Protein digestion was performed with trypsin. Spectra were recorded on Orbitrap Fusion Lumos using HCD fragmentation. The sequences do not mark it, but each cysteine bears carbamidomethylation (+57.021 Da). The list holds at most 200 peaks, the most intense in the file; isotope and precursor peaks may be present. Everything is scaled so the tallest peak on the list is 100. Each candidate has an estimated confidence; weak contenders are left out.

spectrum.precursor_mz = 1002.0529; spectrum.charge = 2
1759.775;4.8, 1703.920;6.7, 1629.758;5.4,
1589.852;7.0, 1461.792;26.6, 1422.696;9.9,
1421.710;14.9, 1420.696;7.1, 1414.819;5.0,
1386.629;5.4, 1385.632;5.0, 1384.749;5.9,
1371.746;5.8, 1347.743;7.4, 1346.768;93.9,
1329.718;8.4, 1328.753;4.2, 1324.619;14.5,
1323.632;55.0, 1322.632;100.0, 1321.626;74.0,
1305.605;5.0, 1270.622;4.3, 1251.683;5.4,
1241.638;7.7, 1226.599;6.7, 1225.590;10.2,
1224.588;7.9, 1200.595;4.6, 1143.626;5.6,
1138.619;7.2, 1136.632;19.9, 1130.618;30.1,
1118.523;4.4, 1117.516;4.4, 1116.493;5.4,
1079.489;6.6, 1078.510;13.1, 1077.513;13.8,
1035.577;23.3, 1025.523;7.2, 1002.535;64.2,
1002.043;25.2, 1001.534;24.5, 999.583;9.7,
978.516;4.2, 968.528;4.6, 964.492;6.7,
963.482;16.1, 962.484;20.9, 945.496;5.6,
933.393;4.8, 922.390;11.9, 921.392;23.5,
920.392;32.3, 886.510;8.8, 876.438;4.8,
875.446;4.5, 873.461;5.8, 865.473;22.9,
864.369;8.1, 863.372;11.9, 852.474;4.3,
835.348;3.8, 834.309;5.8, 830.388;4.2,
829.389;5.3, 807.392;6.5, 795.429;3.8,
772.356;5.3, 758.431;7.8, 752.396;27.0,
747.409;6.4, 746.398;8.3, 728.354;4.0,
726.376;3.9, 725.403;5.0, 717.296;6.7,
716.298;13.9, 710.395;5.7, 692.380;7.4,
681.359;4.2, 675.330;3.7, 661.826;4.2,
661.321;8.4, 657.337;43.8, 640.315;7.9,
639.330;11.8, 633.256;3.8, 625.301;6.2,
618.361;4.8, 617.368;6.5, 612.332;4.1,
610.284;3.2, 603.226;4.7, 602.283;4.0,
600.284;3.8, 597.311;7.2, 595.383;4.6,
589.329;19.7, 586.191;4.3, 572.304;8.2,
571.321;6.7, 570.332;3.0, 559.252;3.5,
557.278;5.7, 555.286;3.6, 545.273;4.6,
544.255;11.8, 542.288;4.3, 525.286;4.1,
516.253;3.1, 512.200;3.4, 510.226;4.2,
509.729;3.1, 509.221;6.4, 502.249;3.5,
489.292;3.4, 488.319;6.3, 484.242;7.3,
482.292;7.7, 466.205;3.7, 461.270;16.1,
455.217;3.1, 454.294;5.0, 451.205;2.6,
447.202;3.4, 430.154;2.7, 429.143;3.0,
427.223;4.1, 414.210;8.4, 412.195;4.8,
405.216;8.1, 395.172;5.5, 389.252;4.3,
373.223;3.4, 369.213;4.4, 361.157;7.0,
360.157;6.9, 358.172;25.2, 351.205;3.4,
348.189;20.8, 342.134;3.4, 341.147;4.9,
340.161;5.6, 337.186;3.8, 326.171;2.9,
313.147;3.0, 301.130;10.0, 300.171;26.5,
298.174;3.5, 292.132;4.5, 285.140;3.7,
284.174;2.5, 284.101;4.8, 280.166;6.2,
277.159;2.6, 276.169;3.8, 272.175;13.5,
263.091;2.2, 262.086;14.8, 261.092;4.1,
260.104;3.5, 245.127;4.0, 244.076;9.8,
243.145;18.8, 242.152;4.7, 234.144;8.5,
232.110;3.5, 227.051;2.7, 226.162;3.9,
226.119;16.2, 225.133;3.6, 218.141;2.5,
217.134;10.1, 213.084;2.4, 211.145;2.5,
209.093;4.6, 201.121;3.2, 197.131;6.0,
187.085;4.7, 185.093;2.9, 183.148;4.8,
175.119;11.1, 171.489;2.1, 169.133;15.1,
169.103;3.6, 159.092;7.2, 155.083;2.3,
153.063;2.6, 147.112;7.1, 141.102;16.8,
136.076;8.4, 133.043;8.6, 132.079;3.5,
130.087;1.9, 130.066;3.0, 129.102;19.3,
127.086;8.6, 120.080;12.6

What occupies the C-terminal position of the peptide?
Lysine, K.

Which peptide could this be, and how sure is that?
LWNKDPLTGILYQINSK
Match confidence: very strong, 99%

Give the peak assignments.
129.102 y1-H2O; 130.087 y1-NH3; 136.076 imm. Y; 147.112 y1; 159.092 imm. W; 234.144 y2; 272.175 a2; 300.171 b2; 326.171 int(DPL); 348.189 y3; 358.172 int(NKD); 369.213 int(PLTG); 414.210 b3; 461.270 y4; 525.286 b4-NH3; 571.321 y5-H2O; 572.304 y5-NH3; 589.329 y5; 595.383 int(PLTGIL); 639.330 b5-H2O; 640.315 b5-NH3; 657.337 b5; 752.396 y6; 852.474 y15^2; 865.473 y7; 945.496 y16^2; 968.528 b8; 1002.043 p^2; 1025.523 b9; 1035.577 y9; 1136.632 y10; 1138.619 b10; 1251.683 b11; 1328.753 y12-H2O; 1329.718 y12-NH3; 1346.768 y12; 1461.792 y13; 1703.920 y15

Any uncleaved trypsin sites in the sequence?
1 missed, following K4.

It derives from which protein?
Macrophage mannose receptor 1 (Mrc1, Q61830), residues 219 to 235.